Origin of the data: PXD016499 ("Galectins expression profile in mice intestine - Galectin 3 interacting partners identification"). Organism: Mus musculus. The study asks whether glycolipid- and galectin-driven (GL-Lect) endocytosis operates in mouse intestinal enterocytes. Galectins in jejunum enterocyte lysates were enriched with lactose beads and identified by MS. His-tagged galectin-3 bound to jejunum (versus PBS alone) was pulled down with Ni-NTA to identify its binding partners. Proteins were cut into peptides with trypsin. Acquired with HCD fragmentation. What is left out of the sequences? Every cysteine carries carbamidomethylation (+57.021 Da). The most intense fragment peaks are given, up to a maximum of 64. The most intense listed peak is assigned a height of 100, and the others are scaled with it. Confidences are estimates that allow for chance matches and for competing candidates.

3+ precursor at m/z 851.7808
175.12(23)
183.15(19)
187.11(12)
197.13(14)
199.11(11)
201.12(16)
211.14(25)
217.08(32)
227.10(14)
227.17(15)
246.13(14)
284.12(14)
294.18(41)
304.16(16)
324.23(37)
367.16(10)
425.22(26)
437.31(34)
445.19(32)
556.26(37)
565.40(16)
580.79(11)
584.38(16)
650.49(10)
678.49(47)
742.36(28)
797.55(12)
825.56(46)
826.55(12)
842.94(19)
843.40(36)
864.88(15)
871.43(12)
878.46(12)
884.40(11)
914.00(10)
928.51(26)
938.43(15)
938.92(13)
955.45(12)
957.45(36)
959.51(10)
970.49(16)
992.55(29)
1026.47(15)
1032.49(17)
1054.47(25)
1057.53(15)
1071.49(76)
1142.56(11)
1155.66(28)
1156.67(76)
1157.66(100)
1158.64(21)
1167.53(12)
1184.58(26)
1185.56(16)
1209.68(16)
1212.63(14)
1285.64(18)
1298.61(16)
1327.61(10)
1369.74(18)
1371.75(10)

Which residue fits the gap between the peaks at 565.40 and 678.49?
The spacing of 113.09 matches leucine or isoleucine (L/I), whose residue mass is 113.08.

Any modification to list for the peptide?
None.

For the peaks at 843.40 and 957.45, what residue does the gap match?
The gap comes to 114.05. The residue that fits is asparagine (N), residue mass 114.04.

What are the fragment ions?
PEG internal	284.12
y2	294.18
LPI internal	324.23
y3	425.22
LPIL internal	437.31
y4	556.26
b5	565.40
PILIF internal	584.38
a6	650.49
b6	678.49
y6	742.36
b7	825.56
y7	843.40
y15++	864.88
y16++	938.43
y8	957.45
y9-NH3	1054.47
y9	1071.49
y10	1184.58
b12	1369.74

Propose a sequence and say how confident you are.
KLPILIFPEGTCINNTSVMMFK, 99%

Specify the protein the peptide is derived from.
Glycerol-3-phosphate acyltransferase 4 (Gpat4, Q8K2C8), residues 314 to 335; number of other genes with the same peptide: 1.

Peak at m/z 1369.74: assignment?
The peak at m/z 1369.74 belongs to b12, i.e. the first 12 residues (KLPILIFPEGTC), charge 1+.

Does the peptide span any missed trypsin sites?
The count is 1, after K1.